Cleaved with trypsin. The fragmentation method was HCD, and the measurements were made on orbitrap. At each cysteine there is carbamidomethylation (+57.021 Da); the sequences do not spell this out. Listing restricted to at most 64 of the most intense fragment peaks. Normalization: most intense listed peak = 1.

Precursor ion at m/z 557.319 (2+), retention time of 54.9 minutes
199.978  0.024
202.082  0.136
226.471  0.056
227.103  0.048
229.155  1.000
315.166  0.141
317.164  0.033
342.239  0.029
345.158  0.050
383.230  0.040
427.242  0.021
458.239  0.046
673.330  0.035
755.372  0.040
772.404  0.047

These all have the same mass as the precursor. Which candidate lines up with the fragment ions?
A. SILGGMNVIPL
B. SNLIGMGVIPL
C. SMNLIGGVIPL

Select B (SNLIGMGVIPL). Totals of matched b and y ions: 4 for A, 6 for B and 4 for C.

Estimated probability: 99%
Assigned peaks: b(2) = 202.082 | y(2) = 229.155 | b(3) = 315.166 | y(3) = 342.239 | internal-GMGV = 345.158 | b(7) = 673.330 | b(8)-NH3 = 755.372 | b(8) = 772.404